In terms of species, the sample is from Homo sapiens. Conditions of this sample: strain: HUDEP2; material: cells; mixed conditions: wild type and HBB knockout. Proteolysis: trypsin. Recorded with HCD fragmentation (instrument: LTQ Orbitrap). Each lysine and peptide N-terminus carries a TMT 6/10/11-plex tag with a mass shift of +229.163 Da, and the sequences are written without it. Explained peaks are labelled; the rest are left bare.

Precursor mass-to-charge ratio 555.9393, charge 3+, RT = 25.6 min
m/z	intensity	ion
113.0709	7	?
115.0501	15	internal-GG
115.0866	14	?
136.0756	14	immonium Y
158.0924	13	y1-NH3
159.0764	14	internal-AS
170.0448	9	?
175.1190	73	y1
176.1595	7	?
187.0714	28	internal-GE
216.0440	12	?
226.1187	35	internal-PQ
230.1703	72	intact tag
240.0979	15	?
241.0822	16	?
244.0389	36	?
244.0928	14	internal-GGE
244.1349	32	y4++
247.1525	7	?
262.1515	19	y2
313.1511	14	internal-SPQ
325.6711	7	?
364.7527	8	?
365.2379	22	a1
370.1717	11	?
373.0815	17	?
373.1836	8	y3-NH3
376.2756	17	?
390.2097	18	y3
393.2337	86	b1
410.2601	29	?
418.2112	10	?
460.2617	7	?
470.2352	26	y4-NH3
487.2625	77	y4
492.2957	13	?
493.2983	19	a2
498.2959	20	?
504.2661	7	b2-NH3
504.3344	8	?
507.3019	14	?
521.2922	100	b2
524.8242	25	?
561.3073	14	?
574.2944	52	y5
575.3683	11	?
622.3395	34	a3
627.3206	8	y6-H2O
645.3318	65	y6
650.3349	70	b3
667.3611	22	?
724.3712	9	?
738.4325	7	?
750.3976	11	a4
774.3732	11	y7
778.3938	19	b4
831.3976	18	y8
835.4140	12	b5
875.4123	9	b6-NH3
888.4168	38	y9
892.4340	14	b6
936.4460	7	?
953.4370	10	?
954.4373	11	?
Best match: YQEQGGEASPQSR - very strong
PTMs: only the fixed ones; Chemical formula: C66[13C]4H109N20[15N]O26; Calculated monoisotopic mass: 1664.7957 Da; Bond coverage: 12 of 12